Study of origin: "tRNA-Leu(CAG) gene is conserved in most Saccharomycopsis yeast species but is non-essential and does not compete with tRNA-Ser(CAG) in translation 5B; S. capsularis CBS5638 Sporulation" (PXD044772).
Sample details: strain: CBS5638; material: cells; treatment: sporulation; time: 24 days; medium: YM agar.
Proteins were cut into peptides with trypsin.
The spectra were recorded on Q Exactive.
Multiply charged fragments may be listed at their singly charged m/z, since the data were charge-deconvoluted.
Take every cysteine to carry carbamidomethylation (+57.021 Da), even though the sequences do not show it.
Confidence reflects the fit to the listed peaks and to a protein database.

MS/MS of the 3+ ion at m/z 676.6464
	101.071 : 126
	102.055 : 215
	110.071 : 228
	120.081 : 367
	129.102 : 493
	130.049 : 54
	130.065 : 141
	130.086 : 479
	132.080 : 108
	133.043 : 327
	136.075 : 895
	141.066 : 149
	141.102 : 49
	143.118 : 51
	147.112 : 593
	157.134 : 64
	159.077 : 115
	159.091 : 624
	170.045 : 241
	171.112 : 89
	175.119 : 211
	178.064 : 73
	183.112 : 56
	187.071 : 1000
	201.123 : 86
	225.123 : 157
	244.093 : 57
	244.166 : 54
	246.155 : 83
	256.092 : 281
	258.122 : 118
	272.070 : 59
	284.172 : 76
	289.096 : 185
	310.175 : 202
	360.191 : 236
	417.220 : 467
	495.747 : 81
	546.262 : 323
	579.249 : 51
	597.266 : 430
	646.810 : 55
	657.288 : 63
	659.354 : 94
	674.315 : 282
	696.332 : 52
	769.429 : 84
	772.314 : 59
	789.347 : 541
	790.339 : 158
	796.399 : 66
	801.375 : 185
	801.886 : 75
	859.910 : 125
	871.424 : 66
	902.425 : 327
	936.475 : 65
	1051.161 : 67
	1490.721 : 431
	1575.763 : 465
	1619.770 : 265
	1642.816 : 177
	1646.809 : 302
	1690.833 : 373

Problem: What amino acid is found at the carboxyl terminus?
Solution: The residue is arginine (R).

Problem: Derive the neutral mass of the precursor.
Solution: 2026.917 Da, which is the difference m/z − 1.00728 multiplied by 3.

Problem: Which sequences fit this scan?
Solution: [Gln->pyro-Glu]-QLGEWAGLCQLDQEGNAR
Chance of being right: 0.99

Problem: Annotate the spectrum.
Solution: 159.091 (imm. W) | 789.347 (y7+) | 417.220 (y4+) | 597.266 (b5+) | 902.425 (y8+) | 133.043 (imm. C(cam)) | 546.262 (y5+) | 674.315 (y6+) | 102.055 (imm. E) | 175.119 (y1+) | 225.123 (b2+) | 101.071 (imm. Q) | 246.155 (y2+) | 657.288 (y6-NH3+) | 772.314 (y7-NH3+) | 579.249 (b5-H2O+)